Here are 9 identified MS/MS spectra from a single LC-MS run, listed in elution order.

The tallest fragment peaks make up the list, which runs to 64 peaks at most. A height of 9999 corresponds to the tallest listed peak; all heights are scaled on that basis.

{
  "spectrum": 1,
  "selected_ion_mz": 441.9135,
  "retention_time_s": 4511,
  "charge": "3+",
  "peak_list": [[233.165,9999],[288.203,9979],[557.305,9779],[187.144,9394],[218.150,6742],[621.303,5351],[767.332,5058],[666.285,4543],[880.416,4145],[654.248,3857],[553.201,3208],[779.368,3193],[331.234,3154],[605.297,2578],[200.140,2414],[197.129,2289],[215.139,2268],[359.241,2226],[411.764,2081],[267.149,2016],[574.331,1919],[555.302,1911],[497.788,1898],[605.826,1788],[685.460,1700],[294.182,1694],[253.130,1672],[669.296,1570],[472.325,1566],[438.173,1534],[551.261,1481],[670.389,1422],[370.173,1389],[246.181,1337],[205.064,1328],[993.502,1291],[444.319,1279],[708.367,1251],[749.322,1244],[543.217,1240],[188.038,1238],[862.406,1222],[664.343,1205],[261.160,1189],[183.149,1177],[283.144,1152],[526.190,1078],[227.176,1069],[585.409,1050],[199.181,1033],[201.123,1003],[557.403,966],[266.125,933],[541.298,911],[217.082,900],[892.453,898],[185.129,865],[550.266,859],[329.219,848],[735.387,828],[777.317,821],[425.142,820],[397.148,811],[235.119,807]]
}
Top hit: LTDGDHQIILAK 99%
Theoretical neutral mass: 1322.7194 Da
Intensity explained: 37%
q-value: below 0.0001
Source protein: DNA gyrase subunit A (gyrA, Q8KG27)
Neutral mass: 1322.719 Da
Peak annotations: 187.144 -> a2, 197.129 -> b2-H2O, 200.140 -> y2-H2O, 201.123 -> y2-NH3, 215.139 -> b2, 218.150 -> y2, 331.234 -> y3, 411.764 -> y7²⁺, 425.142 -> internal DGDH, 438.173 -> internal GDHQ, 444.319 -> y4, 497.788 -> y9²⁺, 555.302 -> y10²⁺, 557.403 -> y5, 605.826 -> y11²⁺, 685.460 -> y6, 749.322 -> b7-H2O, 767.332 -> b7, 862.406 -> b8-H2O, 880.416 -> b8, 993.502 -> b9

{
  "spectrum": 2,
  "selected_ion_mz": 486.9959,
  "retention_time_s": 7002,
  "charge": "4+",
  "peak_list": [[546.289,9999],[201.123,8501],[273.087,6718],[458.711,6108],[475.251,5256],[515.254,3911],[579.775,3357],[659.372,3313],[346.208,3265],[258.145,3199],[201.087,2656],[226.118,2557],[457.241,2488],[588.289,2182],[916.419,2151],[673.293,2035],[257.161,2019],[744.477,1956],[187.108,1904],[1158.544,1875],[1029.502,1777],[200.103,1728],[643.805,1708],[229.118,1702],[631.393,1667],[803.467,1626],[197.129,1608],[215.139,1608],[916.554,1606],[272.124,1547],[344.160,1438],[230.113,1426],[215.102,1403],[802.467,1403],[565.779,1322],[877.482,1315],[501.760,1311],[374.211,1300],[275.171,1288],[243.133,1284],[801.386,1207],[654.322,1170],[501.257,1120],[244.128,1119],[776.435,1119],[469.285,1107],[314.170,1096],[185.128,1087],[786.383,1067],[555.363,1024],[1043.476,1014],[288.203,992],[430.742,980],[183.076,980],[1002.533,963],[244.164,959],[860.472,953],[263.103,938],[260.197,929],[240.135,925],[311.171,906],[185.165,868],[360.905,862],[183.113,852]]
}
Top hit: DKSSVHFDLEQLAEAQK 99%
Theoretical neutral mass: 1943.9589 Da
Intensity explained: 63%
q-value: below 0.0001
Source protein: Uncharacterized protein (CT0398, Q8KFC9)
Neutral mass: 1943.954 Da
Peak annotations: 185.128 -> internal LA, 187.108 -> internal SV, 200.103 -> internal AQ, 201.087 -> b4-NH3²⁺, 201.123 -> internal DL-CO, 215.139 -> internal LE-CO, 226.118 -> b2-H2O, 229.118 -> internal DL, 243.133 -> internal LE, 244.128 -> b2, 257.161 -> y2-H2O, 258.145 -> y2-NH3, 263.103 -> internal FD, 272.124 -> internal AEA, 275.171 -> y2, 314.170 -> internal LAE, 346.208 -> y3, 457.241 -> y4-H2O, 458.711 -> b8²⁺, 475.251 -> y4, 515.254 -> b9²⁺, 546.289 -> y5, 579.775 -> b10²⁺, 643.805 -> b11²⁺, 654.322 -> b6, 659.372 -> y6, 801.386 -> b7, 916.419 -> b8, 1029.502 -> b9, 1158.544 -> b10

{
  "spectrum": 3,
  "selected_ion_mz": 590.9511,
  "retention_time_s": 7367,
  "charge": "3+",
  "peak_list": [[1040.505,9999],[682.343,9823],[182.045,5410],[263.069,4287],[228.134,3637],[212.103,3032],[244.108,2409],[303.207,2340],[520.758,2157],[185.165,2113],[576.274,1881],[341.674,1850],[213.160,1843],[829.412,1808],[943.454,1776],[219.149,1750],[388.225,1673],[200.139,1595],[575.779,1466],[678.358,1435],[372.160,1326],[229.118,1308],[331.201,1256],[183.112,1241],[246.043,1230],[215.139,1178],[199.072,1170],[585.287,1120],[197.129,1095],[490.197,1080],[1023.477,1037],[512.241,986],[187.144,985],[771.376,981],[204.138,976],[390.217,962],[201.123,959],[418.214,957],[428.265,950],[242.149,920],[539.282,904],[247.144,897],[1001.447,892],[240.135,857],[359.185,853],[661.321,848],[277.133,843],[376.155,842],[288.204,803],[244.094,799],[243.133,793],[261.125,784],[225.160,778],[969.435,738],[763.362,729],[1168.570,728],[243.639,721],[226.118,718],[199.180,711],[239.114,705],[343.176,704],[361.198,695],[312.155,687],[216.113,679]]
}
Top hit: DM(ox)LNIQPNFPSHWR 99%
Theoretical neutral mass: 1769.8308 Da
Intensity explained: 54%
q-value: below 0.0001
Source protein: Hydrolase, haloacid dehalogenase-like family (CT1315, Q8KCU5)
Neutral mass: 1769.831 Da
Peak annotations: 199.072 -> b2-CH4SO, 200.139 -> internal LN-CO, 212.103 -> internal PN, 226.118 -> internal QP, 228.134 -> internal LN, 242.149 -> internal IQ, 261.125 -> internal M(ox)L, 263.069 -> b2, 312.155 -> b3-CH4SO, 341.674 -> y5²⁺, 361.198 -> y2, 376.155 -> b3, 490.197 -> b4, 512.241 -> y8-NH3²⁺, 520.758 -> y8²⁺, 539.282 -> b5-CH4SO, 575.779 -> y9-H2O²⁺, 576.274 -> y9-NH3²⁺, 585.287 -> y4, 682.343 -> y5, 829.412 -> y6, 943.454 -> y7, 1023.477 -> y8-NH3, 1040.505 -> y8, 1168.570 -> y9

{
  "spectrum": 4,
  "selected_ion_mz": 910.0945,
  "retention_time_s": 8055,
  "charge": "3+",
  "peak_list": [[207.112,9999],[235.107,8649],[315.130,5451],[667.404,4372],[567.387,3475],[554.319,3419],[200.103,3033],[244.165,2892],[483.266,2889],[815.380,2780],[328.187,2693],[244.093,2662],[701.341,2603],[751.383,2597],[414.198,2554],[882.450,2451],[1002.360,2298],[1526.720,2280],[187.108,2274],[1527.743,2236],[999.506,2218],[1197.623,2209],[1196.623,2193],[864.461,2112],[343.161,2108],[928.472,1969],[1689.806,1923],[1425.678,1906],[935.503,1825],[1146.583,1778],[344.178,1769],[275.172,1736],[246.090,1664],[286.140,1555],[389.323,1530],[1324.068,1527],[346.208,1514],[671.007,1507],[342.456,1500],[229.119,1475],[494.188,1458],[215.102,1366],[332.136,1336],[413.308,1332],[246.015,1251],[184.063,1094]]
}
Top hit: YAAGADVLDVYTNDGGFALNAM(ox)HAGAK 90%
Theoretical neutral mass: 2727.2599 Da
Intensity explained: 57%
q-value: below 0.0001
Source protein: Uncharacterized protein (CT1213, Q8KD42)
Neutral mass: 2727.262 Da
Peak annotations: 200.103 -> internal AAG, 207.112 -> a2, 235.107 -> b2, 244.093 -> internal GAD, 275.172 -> y3, 286.140 -> internal ADV, 315.130 -> internal AGAD, 328.187 -> internal DVL, 343.161 -> internal GADV, 346.208 -> y4, 483.266 -> y5, 494.188 -> internal YTND, 701.341 -> y7, 751.383 -> y8-CH4SO, 815.380 -> y8, 928.472 -> y9, 935.503 -> y10-CH4SO, 999.506 -> y10, 1146.583 -> y11, 1196.623 -> y13-CH4SO, 1197.623 -> y13-CH4SO+i, 1689.806 -> y17-CH4SO

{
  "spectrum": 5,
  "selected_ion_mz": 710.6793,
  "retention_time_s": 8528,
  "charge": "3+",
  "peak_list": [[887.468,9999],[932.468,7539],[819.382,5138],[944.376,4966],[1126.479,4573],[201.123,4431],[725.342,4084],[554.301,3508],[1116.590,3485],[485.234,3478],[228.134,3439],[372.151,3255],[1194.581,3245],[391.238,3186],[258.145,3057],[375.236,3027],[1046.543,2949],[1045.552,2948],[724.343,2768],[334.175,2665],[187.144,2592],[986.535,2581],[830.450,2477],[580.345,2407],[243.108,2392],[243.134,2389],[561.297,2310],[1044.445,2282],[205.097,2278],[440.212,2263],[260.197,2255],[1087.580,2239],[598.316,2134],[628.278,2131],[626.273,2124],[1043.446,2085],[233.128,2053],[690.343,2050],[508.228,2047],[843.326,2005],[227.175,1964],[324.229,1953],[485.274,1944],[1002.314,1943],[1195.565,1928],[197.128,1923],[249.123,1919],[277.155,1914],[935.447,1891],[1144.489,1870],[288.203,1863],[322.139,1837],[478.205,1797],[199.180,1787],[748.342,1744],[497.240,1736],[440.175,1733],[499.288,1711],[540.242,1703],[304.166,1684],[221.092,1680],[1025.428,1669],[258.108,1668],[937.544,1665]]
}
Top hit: TGEQFHDEVTVGYIYMLK 90%
Theoretical neutral mass: 2129.0139 Da
Intensity explained: 30%
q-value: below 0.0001
Source protein: DNA-directed RNA polymerase subunit beta (rpoB, Q8KG15)
Neutral mass: 2129.016 Da
Peak annotations: 258.145 -> internal TVG, 260.197 -> y2, 334.175 -> internal GYI, 391.238 -> y3, 497.240 -> internal GYIY, 554.301 -> y4, 830.450 -> y6, 887.468 -> y7, 944.376 -> b8, 986.535 -> y8, 1025.428 -> b9-H2O, 1043.446 -> b9, 1044.445 -> b9+i, 1087.580 -> y9, 1126.479 -> b10-H2O, 1144.489 -> b10

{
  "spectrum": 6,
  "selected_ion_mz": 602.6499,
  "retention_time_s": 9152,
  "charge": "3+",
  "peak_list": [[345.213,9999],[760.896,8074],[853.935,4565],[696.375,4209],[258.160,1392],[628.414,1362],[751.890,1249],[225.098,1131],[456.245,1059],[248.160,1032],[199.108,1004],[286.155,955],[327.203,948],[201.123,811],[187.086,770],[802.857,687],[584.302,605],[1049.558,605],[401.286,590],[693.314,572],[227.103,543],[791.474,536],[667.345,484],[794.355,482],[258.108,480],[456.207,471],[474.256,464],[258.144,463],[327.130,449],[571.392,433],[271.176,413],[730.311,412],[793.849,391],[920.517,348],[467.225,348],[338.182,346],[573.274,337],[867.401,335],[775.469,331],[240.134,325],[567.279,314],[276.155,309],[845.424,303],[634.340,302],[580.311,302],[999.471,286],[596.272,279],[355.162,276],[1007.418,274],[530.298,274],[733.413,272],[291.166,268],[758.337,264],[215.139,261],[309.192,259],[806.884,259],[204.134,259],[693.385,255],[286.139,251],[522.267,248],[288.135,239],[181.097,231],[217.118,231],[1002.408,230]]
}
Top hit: VWEWREEYGGLILR 99%
Theoretical neutral mass: 1804.9261 Da
Intensity explained: 44%
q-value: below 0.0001
Source protein: Valine--tRNA ligase (valS, Q8KC74)
Neutral mass: 1804.928 Da
Peak annotations: 258.160 -> a2, 271.176 -> y2-NH3, 286.155 -> b2, 401.286 -> y3, 571.392 -> y5, 628.414 -> y6, 696.375 -> y11²⁺, 751.890 -> y12-H2O²⁺, 760.896 -> y12²⁺, 791.474 -> y7, 845.424 -> y13-NH3²⁺, 853.935 -> y13²⁺, 920.517 -> y8, 1049.558 -> y9

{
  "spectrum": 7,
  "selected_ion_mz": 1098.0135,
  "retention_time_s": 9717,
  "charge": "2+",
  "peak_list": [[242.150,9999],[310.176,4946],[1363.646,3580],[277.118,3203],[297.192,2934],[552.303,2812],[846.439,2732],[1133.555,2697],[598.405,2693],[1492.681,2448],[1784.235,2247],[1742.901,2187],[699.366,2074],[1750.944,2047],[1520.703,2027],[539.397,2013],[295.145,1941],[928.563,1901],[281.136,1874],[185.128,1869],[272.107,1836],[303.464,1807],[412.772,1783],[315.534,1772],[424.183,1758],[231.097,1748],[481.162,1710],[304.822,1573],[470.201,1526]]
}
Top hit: LAGMTGTAETEASEFFEIYK 90%
Theoretical neutral mass: 2194.0140 Da
Intensity explained: 57%
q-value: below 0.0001
Source protein: Protein translocase subunit SecA (secA, Q8KD18)
Neutral mass: 2194.012 Da
Peak annotations: 185.128 -> b2, 231.097 -> internal ET, 242.150 -> b3, 277.118 -> internal EF, 295.145 -> internal FF, 310.176 -> y2, 424.183 -> internal EFF, 552.303 -> y4, 699.366 -> y5, 846.439 -> y6, 1133.555 -> y9, 1363.646 -> y11, 1492.681 -> y12

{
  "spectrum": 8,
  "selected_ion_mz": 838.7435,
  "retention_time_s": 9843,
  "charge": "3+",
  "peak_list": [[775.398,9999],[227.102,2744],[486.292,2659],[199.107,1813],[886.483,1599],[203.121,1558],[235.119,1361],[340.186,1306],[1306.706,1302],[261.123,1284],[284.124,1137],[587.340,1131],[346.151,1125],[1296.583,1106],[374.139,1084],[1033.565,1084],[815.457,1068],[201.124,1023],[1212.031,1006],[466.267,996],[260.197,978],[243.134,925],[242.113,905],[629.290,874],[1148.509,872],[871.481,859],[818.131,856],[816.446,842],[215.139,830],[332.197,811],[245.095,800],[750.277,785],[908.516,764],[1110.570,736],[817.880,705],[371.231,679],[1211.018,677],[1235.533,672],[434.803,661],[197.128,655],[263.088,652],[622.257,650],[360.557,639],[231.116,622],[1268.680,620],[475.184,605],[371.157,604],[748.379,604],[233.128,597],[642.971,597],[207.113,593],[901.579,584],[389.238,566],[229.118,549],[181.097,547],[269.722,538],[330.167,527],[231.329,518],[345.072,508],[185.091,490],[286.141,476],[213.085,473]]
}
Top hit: MVEADGM(ox)ILGSPTYFADITPELK 85%
Theoretical neutral mass: 2513.2070 Da
Intensity explained: 20%
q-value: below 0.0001
Source protein: NADPH-dependent FMN reductase-like domain-containing protein (CT1300, Q8KCW0)
Neutral mass: 2513.209 Da
Peak annotations: 203.121 -> a2, 231.116 -> b2, 260.197 -> y2, 371.231 -> y3-H2O, 389.238 -> y3, 486.292 -> y4, 587.340 -> y5, 750.277 -> b7, 815.457 -> y7, 886.483 -> y8, 1033.565 -> y9

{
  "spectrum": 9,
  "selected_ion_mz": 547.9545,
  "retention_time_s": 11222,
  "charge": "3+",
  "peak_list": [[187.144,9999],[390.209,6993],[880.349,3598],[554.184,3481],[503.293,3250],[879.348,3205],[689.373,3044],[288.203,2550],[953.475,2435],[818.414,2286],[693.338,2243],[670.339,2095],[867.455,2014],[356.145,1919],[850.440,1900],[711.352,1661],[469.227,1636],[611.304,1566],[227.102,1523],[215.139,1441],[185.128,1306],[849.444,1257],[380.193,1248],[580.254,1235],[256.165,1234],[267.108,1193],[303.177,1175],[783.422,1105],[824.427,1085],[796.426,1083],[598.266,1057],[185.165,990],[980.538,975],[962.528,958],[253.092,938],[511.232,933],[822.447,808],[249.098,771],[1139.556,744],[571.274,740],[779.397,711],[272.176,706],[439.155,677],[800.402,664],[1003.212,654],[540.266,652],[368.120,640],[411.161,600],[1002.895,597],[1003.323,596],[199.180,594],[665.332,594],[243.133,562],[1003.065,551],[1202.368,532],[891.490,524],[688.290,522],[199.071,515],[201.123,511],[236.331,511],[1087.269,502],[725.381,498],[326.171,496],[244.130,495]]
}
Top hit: EHIMSLLEWISGAR 99%
Theoretical neutral mass: 1640.8345 Da
Intensity explained: 36%
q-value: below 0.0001
Source protein: NADH-quinone oxidoreductase subunit D (nuoD, Q8KEC0)
Neutral mass: 1640.842 Da
Peak annotations: 249.098 -> b2-H2O, 267.108 -> b2, 303.177 -> y3, 380.193 -> b3, 390.209 -> y4, 503.293 -> y5, 511.232 -> b4, 580.254 -> b5-H2O, 598.266 -> b5, 670.339 -> b11²⁺, 689.373 -> y6, 693.338 -> b6-H2O, 711.352 -> b6, 800.402 -> y7-H2O, 818.414 -> y7, 824.427 -> b7, 953.475 -> b8, 1139.556 -> b9

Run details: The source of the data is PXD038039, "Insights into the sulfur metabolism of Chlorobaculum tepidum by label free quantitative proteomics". Source organism: Chlorobaculum tepidum TLS. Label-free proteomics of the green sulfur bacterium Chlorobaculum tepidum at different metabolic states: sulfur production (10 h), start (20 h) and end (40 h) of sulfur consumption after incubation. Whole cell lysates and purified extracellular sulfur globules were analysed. Sample conditions: material: whole cell lysate; time: 20 hours post incubation. Proteolysis: trypsin. Ion dissociation was performed by HCD.